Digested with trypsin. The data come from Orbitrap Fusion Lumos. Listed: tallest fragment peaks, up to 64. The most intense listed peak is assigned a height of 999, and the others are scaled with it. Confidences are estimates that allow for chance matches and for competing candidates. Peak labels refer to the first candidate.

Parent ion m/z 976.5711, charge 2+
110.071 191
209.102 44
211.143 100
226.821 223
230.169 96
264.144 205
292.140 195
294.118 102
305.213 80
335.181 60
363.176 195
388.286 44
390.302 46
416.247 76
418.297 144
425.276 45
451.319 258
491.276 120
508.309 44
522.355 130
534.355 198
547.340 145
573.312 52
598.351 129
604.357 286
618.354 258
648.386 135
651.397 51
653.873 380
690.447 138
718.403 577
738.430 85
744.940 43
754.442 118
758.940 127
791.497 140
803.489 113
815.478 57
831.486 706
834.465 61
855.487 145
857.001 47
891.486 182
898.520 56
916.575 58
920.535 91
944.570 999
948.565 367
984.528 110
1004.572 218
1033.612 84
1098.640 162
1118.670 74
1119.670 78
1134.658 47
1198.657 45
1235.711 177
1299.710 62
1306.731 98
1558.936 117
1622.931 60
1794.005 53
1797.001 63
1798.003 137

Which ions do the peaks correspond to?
{"451.319": "y1+ +K[TMTpro]", "522.355": "y2+ +A", "651.397": "y3+ +E", "738.430": "y4+ +S", "948.565": "y6+ +PL", "1118.670": "y8+ +GL", "418.297": "b1+ +[TMTpro]-L", "547.340": "b2+ +E", "648.386": "b3+ +T", "834.465": "b4+ +W", "891.486": "b5+ +G", "1004.572": "b6+ +L", "390.302": "a1+", "305.213": "tag ion", "1119.670": "y8+ M+1"}

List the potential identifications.
[TMTpro]-LETWGLPLSEAK[TMTpro], probability 99%
Likely co-fragmented peptide: [TMTpro]-GELNILPGHAPLITTLETGVM[Oxidation]K[TMTpro] (3+), giving b2+ 491.276, y2+ 598.351, b3+ 604.357, b4+ 718.403, y4+ 754.442, b5+ 831.486, y5+ 855.487, b6+ 944.570, y6+ 984.528, b8+ 1098.640, y8+ 1198.657, y9+ 1299.710, b10+ 1306.731, y12+ 1622.931